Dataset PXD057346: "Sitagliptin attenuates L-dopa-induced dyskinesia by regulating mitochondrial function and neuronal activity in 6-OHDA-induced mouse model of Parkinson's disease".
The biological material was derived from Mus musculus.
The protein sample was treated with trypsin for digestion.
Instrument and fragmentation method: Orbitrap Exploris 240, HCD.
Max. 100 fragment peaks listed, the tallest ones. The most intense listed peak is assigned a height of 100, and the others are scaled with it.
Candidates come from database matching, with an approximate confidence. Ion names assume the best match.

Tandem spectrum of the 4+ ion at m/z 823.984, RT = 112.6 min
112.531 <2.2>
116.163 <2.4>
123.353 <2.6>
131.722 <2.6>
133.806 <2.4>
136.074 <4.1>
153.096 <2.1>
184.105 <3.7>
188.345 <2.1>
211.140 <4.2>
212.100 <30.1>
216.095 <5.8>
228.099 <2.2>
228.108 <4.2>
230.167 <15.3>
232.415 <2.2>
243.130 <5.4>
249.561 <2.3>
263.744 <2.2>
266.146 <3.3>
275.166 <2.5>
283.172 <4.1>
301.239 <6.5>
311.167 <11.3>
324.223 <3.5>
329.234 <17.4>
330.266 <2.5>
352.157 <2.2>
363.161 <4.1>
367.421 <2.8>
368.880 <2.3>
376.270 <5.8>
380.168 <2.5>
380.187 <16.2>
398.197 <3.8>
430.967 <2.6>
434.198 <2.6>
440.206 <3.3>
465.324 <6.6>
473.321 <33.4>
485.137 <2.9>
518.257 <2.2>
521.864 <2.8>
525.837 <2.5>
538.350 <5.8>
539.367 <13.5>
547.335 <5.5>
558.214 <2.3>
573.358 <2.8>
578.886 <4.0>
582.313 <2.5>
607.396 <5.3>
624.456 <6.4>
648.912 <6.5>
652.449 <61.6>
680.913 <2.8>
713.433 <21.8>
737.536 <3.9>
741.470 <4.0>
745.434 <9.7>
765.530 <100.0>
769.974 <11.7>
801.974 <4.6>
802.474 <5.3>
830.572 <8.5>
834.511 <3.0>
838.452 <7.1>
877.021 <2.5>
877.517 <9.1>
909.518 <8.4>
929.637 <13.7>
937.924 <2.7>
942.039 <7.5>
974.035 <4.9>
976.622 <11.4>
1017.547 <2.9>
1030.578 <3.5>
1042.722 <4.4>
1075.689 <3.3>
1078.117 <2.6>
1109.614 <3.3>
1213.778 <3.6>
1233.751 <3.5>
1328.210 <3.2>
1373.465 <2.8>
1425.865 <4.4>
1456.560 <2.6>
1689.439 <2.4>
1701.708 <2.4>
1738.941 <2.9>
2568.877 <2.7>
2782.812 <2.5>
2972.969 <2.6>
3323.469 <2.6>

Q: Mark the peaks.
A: {"376.27": "y1 +K[TMT6plex]", "473.32": "y2 +P", "830.57": "y3 +K[TMT6plex]", "929.64": "y4 +V", "465.32": "y4^2", "1042.72": "y5 +I", "521.86": "y5^2", "578.89": "y6^2 +N", "1213.78": "y7 +G", "607.40": "y7^2", "680.91": "y8^2 +M[Oxidation]", "745.43": "y9^2 +E", "801.97": "y10^2 +I", "909.52": "y12^2 +SQ", "974.04": "y13^2 +E", "1030.58": "y14^2 +L", "1109.61": "y16^2 +SA", "329.23": "b1 +[TMT6plex]-V", "539.37": "b3 +PL", "652.45": "b4 +L", "765.53": "b5 +L", "976.62": "b7 +PN", "1075.69": "b8 +V", "1233.75": "b10 +SA", "648.91": "y8-CH4SO^2", "1425.87": "y9-CH4SO", "713.43": "y9-CH4SO^2", "769.97": "y10-CH4SO^2", "877.52": "y12-CH4SO^2", "942.04": "y13-CH4SO^2", "301.24": "a1", "624.46": "a4", "737.54": "a5", "184.11": "int. PN-CO", "211.14": "int. PL", "212.10": "int. PN", "216.10": "int. SQ", "243.13": "int. LE", "311.17": "int. PNV", "324.22": "int. PLL", "398.20": "int. PNVS", "582.31": "int. PNVSAL", "230.17": "cleaved tag", "802.47": "y10^2 iso1"}

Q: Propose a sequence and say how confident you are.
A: [TMT6plex]-VPLLLPNVSALESQIEM[Oxidation]GNIVK[TMT6plex]PK[TMT6plex] [near certain, 99%]

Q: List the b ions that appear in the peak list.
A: b1, b3, b4, b5, b7, b8 and b10.

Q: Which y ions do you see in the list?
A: y1, y2, y3, y4, y5, y6, y7, y8, y9, y10, y12, y13, y14 and y16.

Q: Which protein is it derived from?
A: Reticulon-4 (Rtn4, Q99P72), residues 918 to 941.

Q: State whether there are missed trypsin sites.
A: There are none.